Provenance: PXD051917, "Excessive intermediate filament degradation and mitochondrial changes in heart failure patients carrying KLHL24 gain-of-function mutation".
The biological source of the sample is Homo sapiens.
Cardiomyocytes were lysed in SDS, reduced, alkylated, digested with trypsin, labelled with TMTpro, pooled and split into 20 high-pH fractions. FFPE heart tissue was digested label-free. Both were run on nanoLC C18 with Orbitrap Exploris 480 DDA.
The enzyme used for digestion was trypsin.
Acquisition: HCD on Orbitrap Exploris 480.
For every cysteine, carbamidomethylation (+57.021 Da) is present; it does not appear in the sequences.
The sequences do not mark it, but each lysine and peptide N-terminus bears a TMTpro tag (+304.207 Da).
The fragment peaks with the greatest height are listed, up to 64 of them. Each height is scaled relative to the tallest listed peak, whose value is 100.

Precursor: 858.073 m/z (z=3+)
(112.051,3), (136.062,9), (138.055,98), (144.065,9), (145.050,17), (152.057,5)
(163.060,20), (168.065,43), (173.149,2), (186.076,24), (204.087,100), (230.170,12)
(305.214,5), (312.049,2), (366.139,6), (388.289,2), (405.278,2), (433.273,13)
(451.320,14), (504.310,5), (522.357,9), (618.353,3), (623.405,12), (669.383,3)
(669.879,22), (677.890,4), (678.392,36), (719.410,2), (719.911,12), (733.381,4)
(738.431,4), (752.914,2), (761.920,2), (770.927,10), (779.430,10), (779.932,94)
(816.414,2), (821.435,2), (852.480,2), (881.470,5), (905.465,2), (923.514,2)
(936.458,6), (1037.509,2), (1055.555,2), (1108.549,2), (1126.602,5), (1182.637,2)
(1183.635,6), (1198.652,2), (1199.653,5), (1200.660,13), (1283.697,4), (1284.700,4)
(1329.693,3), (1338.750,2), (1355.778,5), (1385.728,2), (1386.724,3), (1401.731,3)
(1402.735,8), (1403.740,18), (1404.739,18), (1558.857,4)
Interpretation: QAN[+1216.4229]DTAK (90%)
Chemical formula: C91[13C]14H176N14[15N]4O54
Bond coverage: 6 of 6
Protein: Laminin subunit alpha-2 (LAMA2, P24043)
Position in protein: 2043-2049
Identified fragments: HexNAc fragment at 138.055 | HexNAc fragment at 144.065 | HexNAc-2H2O at 168.065 | HexNAc-H2O at 186.076 | HexNAc at 204.087 | cleaved tag at 305.214 | HexHexNAc at 366.139 | a1 at 405.278 | b1 at 433.273 | y1 at 451.320 | b2 at 504.310 | y2 at 522.357 | b3 at 618.353 | y3 at 623.405 | Y0 2+ at 678.392 | b4 at 733.381 | y4 at 738.431 | Y1 2+ at 779.932 | b5-H2O at 816.414 | y5 at 852.480 | Y2 2+ at 881.470 | b6 at 905.465 | y6 at 923.514 | Y0 at 1355.778 | Y1 at 1558.857